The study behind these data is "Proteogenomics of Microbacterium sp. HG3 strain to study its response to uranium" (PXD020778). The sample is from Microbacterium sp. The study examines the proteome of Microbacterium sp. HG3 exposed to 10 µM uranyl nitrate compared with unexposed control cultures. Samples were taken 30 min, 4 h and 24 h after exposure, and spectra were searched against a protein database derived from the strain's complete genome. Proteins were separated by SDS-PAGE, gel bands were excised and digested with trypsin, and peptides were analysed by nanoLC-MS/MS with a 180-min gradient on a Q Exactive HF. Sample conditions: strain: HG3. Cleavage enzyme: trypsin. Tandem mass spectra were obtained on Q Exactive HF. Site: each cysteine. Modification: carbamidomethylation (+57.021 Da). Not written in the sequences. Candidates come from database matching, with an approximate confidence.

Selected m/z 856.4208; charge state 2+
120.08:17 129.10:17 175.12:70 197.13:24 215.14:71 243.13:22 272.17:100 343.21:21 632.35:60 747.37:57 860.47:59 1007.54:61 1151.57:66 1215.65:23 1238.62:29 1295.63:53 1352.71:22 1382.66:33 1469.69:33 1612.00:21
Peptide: ELSSGSGSFIDAAFAPR (prob. 99%)
Modifications: none
Intensity explained: 88%
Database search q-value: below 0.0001
Observed mass: 1710.827 Da
Annotation: 175.12 y1, 272.17 y2, 343.21 y3, 632.35 y6, 747.37 y7, 860.47 y8, 1007.54 y9, 1151.57 y11, 1238.62 y12, 1295.63 y13, 1382.66 y14, 1469.69 y15, 243.13 b2, 215.14 a2, 120.08 imm F